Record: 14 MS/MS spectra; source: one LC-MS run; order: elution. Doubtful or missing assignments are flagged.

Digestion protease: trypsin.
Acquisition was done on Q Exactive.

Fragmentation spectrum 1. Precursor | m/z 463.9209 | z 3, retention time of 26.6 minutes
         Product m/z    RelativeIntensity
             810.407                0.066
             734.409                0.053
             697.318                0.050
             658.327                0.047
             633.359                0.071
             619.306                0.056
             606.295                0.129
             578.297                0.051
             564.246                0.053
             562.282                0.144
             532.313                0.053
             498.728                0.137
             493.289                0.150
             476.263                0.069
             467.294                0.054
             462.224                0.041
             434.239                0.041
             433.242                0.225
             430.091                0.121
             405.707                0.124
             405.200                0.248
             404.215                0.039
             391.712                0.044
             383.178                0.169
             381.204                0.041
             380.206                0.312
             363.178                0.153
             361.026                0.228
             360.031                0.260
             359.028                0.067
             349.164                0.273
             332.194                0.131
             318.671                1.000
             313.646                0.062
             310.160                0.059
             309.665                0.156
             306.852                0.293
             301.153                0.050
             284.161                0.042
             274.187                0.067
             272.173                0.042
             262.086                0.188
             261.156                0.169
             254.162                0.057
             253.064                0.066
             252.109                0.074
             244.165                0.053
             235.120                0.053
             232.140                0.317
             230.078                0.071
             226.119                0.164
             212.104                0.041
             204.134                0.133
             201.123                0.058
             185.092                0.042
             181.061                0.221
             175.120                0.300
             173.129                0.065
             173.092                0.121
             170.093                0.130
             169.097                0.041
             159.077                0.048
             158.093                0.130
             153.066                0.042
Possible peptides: unassigned

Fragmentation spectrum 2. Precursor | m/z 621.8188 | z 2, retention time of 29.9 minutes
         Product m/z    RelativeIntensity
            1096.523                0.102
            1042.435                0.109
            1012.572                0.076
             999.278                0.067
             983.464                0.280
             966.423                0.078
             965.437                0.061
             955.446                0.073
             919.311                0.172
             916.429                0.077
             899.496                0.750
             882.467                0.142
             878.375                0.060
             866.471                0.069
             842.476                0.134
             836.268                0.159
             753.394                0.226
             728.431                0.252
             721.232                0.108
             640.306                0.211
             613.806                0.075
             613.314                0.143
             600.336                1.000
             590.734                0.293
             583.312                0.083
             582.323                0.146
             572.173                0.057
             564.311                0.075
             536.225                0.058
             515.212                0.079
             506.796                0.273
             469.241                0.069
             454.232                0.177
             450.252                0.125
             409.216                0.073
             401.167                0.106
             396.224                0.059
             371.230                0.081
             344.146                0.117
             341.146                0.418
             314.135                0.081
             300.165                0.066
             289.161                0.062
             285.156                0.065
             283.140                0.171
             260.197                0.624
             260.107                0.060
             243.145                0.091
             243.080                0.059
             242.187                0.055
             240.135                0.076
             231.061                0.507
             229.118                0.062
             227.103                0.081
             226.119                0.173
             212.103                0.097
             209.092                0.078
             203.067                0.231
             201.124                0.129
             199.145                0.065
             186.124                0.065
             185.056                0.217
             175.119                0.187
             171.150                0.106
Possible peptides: {"DDLGNKPQDIK": "90%"}
Modified residues: none; Precursor error: -1.7 ppm; Bond coverage: 8 of 10; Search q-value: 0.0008
Matched peaks: [(260.197, "y2"), (600.336, "y5"), (728.431, "y6"), (842.476, "y7"), (899.496, "y8"), (450.252, "y8^2"), (1012.572, "y9"), (506.796, "y9^2"), (564.311, "y10^2"), (231.061, "b2"), (344.146, "b3"), (401.167, "b4"), (515.212, "b5"), (1096.523, "b10"), (242.187, "y2-H2O"), (582.323, "y5-H2O"), (583.312, "y5-NH3"), (882.467, "y8-NH3"), (965.437, "b9-H2O"), (966.423, "b9-NH3"), (203.067, "a2"), (201.124, "internal DL-CO"), (226.119, "internal PQ"), (229.118, "internal DL"), (243.145, "internal NK"), (285.156, "internal LGN"), (300.165, "internal GNK"), (341.146, "internal PQD"), (454.232, "internal PQDI"), (469.241, "internal KPQD")]

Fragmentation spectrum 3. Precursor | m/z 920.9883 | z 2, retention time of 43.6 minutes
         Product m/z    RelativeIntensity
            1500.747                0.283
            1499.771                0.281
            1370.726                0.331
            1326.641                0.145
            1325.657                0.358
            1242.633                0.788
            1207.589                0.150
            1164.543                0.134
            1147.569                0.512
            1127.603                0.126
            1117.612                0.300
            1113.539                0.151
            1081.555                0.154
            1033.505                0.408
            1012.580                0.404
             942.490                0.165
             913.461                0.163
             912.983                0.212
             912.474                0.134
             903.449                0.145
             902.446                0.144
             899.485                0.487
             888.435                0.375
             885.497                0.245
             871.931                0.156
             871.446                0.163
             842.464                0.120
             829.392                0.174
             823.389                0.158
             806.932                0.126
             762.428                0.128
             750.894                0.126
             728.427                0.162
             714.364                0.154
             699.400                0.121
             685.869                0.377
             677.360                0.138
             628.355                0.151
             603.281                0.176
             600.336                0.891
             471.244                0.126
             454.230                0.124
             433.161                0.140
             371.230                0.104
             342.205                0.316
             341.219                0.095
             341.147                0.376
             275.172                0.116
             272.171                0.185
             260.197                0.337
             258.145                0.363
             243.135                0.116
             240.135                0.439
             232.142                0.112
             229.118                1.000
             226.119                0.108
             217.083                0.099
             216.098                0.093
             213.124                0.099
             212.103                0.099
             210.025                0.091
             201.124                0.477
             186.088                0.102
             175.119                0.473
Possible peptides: {"VELEKDDLGNKPQDIK": "99%"}
Modified residues: none; Precursor error: +2.3 ppm; Bond coverage: 12 of 15; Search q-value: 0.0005
Matched peaks: [(260.197, "y2"), (600.336, "y5"), (728.427, "y6"), (842.464, "y7"), (899.485, "y8"), (1012.580, "y9"), (1127.603, "y10"), (1242.633, "y11"), (1370.726, "y12"), (685.869, "y12^2"), (1499.771, "y13"), (806.932, "y14^2"), (871.446, "y15^2"), (229.118, "b2"), (342.205, "b3"), (471.244, "b4"), (714.364, "b6"), (829.392, "b7"), (942.490, "b8"), (1113.539, "b10"), (677.360, "y12-NH3^2"), (201.124, "a2"), (912.474, "p-NH3^2"), (226.119, "internal PQ"), (240.135, "internal EK-H2O"), (243.135, "internal EL"), (258.145, "internal EK"), (341.147, "internal PQD"), (371.230, "internal LEK"), (454.230, "internal PQDI"), (912.983, "p-NH3^2 13C")]

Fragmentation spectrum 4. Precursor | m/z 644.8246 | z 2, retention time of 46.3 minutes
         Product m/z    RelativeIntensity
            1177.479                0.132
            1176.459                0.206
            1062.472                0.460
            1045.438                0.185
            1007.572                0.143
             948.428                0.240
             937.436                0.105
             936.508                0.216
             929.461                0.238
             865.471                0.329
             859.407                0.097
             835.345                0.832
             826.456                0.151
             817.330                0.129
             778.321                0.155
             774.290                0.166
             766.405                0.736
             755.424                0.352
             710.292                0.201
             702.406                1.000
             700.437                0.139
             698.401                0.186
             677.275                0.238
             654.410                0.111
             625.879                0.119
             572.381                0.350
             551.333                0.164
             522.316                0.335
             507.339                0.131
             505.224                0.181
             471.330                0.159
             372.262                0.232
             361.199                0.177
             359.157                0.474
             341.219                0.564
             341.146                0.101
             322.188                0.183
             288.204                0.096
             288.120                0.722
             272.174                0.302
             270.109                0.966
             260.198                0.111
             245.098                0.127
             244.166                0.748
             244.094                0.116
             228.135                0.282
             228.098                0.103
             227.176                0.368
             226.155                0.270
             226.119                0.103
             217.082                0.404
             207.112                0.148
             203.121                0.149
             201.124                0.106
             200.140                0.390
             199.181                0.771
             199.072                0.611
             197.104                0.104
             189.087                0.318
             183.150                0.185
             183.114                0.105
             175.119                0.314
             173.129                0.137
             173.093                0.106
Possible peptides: none found

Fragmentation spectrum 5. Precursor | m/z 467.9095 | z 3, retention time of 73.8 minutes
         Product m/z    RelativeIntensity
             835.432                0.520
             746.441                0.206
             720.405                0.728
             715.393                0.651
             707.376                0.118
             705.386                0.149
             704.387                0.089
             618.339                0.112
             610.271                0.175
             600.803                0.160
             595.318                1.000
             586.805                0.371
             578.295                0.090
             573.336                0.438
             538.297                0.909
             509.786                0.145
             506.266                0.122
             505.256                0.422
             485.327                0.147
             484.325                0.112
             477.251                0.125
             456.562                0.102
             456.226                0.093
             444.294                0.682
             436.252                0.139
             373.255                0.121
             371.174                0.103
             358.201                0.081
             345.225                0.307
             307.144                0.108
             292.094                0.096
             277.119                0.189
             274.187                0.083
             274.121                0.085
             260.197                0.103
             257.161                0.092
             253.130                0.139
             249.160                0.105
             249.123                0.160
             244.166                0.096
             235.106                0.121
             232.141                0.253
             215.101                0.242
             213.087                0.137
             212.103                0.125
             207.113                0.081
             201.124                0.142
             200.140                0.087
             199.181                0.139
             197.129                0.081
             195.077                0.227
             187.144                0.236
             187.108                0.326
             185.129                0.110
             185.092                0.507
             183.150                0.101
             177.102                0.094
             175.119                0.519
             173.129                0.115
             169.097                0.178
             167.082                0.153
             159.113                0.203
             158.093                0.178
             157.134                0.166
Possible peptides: {"DPNGFRPLC(cam)IGR": "99%"}
Modified residues: carbamidomethylation on C9; Precursor error: +6.0 ppm; Bond coverage: 10 of 11; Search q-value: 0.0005
Matched peaks: [(175.119, "y1"), (232.141, "y2"), (345.225, "y3"), (505.256, "y4"), (253.130, "y4^2"), (618.339, "y5"), (715.393, "y6"), (358.201, "y6^2"), (436.252, "y7^2"), (509.786, "y8^2"), (538.297, "y9^2"), (595.318, "y10^2"), (213.087, "b2"), (158.093, "y1-NH3"), (586.805, "y10-NH3^2"), (195.077, "b2-H2O"), (185.092, "a2"), (212.103, "internal PN"), (274.121, "internal LC(cam)"), (371.174, "internal PLC(cam)")]

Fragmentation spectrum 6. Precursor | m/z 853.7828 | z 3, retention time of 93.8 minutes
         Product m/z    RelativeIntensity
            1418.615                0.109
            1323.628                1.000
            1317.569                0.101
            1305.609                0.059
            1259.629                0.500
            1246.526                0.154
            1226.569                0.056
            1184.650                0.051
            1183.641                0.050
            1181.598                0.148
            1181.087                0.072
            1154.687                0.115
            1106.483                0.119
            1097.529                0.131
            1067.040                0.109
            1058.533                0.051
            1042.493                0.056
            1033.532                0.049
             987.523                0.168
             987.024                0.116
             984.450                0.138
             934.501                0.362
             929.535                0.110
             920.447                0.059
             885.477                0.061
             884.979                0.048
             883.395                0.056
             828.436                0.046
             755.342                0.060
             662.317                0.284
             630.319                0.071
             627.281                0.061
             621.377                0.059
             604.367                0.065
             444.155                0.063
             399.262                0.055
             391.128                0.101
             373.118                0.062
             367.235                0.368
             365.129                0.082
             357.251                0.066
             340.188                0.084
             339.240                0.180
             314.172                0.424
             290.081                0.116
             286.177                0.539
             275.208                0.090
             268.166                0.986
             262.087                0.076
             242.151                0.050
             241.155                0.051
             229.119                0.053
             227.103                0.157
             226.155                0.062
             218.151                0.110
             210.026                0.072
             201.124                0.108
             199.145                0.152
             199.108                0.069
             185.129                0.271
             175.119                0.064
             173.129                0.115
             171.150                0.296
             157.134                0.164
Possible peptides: unknown
Several fragments fit a peptide of similar m/z: ALTVPELTQQM(ox)FDAK (2+, m/z 854.44): b2 185.129, y2 218.151, b3 286.177, y5 627.281, y6 755.342, y7 883.395, y8 984.450, y9 1097.529, y10 1226.569, y11 1323.628

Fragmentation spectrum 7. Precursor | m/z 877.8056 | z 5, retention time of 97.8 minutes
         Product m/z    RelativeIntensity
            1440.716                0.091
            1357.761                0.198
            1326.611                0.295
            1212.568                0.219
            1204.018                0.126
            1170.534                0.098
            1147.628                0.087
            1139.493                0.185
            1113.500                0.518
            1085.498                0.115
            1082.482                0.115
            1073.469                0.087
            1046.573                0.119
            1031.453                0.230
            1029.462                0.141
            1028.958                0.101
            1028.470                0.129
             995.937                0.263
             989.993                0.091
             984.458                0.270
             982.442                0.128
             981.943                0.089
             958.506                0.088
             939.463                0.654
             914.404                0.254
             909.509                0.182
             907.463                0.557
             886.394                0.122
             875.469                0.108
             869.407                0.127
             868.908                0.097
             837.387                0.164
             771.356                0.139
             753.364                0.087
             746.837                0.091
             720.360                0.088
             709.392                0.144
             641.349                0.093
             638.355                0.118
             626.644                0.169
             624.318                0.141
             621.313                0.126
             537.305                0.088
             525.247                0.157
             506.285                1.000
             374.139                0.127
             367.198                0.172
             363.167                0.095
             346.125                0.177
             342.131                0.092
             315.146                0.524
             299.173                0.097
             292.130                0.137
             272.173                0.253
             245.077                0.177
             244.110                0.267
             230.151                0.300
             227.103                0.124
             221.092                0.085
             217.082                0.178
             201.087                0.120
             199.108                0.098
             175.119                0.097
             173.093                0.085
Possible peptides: no peptide assigned

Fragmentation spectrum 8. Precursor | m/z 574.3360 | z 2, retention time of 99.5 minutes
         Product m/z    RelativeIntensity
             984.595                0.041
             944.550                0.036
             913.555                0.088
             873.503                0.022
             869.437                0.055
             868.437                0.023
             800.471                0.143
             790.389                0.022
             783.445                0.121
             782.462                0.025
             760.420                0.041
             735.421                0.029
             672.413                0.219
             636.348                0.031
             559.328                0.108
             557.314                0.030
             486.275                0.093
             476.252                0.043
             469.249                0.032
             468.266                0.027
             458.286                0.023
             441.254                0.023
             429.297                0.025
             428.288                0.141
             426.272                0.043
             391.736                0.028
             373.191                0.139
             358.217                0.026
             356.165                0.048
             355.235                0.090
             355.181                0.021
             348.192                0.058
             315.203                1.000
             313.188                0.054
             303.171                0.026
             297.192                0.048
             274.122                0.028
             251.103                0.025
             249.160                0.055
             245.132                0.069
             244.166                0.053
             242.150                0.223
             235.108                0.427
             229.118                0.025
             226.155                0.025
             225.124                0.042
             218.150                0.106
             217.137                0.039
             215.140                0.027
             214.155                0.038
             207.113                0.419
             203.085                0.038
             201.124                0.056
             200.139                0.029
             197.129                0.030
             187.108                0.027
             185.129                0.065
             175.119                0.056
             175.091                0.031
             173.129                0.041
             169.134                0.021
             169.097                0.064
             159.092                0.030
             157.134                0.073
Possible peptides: no confident match

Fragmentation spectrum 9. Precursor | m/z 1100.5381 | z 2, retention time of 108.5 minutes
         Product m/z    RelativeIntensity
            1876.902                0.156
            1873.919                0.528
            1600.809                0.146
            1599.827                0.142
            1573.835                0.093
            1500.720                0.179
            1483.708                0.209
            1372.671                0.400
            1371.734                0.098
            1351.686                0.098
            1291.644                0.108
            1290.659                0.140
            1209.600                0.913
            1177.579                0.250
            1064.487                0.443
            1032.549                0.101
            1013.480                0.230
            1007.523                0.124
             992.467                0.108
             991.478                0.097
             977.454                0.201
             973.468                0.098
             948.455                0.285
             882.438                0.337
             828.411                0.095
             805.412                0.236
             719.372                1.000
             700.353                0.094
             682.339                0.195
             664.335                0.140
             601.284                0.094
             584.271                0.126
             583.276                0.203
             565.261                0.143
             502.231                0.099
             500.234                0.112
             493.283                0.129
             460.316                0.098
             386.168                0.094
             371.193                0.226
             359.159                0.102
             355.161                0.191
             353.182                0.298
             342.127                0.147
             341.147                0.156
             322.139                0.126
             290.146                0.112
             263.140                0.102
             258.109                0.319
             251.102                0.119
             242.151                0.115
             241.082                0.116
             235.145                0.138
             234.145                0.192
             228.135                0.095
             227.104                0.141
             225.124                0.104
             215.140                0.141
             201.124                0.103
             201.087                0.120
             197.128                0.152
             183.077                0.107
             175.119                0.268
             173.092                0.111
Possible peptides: {"ELQETVQYPVMYPEQFAK": "99%"}
Modified residues: none; Precursor error: +2.7 ppm; Bond coverage: 10 of 17; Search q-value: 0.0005
Matched peaks: [(493.283, "y4"), (719.372, "y6"), (882.438, "y7"), (1013.480, "y8"), (1209.600, "y10"), (1372.671, "y11"), (1500.720, "y12"), (371.193, "b3"), (500.234, "b4"), (601.284, "b5"), (700.353, "b6"), (828.411, "b7"), (991.478, "b8"), (201.124, "y2-NH3"), (1483.708, "y12-NH3"), (225.124, "b2-H2O"), (353.182, "b3-H2O"), (583.276, "b5-H2O"), (682.339, "b6-H2O"), (973.468, "b8-H2O"), (215.140, "a2"), (197.128, "internal PV"), (227.104, "internal PE"), (228.135, "internal VQ"), (242.151, "internal LQ"), (258.109, "internal QE"), (341.147, "internal QET-H2O"), (355.161, "internal PEQ"), (359.159, "internal QET"), (502.231, "internal PEQF")]

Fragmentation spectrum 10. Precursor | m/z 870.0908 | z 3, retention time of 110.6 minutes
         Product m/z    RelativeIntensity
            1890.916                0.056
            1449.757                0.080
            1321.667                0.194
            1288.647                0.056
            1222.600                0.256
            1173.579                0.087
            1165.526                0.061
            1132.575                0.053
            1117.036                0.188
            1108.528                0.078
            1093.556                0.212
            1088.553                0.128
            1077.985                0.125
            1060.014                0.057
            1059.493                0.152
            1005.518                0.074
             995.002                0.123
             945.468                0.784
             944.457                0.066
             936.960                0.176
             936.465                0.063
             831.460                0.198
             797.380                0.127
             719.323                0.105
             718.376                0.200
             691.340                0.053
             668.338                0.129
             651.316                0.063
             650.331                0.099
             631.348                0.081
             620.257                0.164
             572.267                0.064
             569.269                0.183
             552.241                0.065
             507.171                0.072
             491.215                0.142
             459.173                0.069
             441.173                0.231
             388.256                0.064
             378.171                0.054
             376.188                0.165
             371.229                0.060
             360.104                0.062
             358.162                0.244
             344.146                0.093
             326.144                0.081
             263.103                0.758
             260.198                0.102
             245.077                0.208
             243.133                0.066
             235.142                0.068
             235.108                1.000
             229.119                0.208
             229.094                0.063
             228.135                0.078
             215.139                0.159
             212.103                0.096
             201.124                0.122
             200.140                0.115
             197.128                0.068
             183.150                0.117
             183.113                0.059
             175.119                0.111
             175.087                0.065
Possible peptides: unassigned

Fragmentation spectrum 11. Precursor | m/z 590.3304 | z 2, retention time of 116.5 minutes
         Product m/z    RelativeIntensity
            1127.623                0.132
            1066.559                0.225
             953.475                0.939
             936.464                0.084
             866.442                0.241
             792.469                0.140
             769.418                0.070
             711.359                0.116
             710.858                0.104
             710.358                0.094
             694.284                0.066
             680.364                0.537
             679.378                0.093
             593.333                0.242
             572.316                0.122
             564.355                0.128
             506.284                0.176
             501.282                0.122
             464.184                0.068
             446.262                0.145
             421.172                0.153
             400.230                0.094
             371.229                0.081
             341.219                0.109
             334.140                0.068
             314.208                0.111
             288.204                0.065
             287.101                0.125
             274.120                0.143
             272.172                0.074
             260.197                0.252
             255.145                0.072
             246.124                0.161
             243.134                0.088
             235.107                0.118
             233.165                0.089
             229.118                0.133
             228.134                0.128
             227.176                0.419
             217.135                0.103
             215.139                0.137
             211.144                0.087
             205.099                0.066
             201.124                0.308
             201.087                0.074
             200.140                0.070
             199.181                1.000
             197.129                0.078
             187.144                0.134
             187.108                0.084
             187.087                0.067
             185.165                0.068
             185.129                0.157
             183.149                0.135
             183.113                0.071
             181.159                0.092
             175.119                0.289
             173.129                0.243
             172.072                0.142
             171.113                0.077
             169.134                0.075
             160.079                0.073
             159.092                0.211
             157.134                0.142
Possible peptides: {"ILSWSFGEIK": "98%"}
Modified residues: none; Precursor error: +10.7 ppm; Bond coverage: 7 of 9; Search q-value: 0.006
Matched peaks: [(260.197, "y2"), (446.262, "y4"), (593.333, "y5"), (680.364, "y6"), (866.442, "y7"), (953.475, "y8"), (1066.559, "y9"), (227.176, "b2"), (314.208, "b3"), (371.229, "y3-H2O"), (199.181, "a2"), (173.129, "internal LS-CO"), (183.113, "internal LS-H2O"), (201.124, "internal LS"), (205.099, "internal FG"), (215.139, "internal EI-CO"), (235.107, "internal SF"), (243.134, "internal EI"), (246.124, "internal SW-CO"), (274.120, "internal SW"), (334.140, "internal FGE"), (421.172, "internal SFGE"), (159.092, "Imm-W")]

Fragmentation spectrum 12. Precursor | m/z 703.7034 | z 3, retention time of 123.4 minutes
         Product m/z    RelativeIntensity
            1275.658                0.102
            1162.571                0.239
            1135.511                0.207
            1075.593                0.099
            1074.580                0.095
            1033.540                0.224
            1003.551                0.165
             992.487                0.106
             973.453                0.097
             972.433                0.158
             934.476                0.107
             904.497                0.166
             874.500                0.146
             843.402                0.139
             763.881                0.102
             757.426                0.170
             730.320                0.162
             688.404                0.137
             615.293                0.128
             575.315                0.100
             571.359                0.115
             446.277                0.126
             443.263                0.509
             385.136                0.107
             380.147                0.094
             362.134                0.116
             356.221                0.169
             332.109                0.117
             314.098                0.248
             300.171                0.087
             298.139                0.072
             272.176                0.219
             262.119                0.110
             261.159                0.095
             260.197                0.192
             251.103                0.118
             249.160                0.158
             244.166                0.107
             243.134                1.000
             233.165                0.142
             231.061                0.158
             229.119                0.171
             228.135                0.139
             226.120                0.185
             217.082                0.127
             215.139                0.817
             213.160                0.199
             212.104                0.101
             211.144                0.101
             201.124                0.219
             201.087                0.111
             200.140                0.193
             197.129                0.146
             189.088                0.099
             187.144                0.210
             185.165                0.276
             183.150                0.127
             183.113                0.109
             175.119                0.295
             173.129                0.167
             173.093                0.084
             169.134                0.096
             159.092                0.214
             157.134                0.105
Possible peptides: unknown

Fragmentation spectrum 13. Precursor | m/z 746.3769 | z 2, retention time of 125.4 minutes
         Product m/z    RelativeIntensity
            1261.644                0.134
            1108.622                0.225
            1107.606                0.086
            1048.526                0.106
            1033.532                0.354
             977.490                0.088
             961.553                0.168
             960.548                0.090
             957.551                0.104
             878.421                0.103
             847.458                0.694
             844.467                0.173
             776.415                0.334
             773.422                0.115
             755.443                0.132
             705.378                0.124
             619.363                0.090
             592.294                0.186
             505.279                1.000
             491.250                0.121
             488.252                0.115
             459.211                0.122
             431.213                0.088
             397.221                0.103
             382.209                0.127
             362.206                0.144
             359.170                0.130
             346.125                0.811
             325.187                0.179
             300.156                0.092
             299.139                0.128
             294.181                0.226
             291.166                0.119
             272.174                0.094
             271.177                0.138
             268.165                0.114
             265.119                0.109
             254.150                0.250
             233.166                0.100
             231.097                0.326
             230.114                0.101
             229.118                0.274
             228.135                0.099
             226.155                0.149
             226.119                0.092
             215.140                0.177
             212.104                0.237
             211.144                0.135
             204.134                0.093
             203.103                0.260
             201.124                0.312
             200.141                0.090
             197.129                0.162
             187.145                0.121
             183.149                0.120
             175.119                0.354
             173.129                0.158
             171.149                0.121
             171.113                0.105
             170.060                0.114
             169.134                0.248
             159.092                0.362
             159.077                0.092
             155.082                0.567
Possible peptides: unidentified

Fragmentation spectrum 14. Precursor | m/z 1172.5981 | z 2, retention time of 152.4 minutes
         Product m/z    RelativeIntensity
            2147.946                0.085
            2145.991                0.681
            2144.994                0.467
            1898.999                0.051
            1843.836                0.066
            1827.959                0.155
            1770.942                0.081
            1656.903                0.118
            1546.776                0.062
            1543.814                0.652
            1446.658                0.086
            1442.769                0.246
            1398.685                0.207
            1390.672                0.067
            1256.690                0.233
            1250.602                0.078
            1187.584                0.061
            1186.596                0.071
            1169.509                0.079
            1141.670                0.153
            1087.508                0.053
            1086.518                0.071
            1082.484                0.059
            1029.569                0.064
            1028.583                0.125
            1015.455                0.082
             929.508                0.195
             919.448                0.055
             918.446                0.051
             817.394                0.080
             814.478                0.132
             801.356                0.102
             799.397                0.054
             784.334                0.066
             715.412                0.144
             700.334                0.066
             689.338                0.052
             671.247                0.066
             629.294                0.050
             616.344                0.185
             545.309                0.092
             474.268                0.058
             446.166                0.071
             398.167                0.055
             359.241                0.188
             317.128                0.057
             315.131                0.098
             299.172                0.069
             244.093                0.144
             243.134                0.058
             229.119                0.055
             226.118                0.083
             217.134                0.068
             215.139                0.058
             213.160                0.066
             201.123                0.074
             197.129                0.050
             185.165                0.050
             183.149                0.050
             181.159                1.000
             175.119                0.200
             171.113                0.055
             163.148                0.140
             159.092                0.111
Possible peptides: {"AMNEAGNITWDLVDVVAADAIR": "99%"}
Modified residues: none; Precursor error: +12.3 ppm; Bond coverage: 18 of 21; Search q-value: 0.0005
Matched peaks: [(175.119, "y1"), (359.241, "y3"), (474.268, "y4"), (545.309, "y5"), (616.344, "y6"), (715.412, "y7"), (814.478, "y8"), (929.508, "y9"), (1028.583, "y10"), (1141.670, "y11"), (1256.690, "y12"), (1442.769, "y13"), (1543.814, "y14"), (1656.903, "y15"), (1770.942, "y16"), (1827.959, "y17"), (1898.999, "y18"), (317.128, "b3"), (446.166, "b4"), (801.356, "b8"), (671.247, "b7-NH3"), (784.334, "b8-NH3"), (171.113, "internal VA"), (185.165, "internal LV-CO"), (197.129, "internal IT-H2O"), (201.123, "internal DL-CO"), (213.160, "internal LV"), (215.139, "internal IT"), (229.119, "internal DL"), (244.093, "internal NE"), (315.131, "internal NEA"), (159.092, "Imm-W")]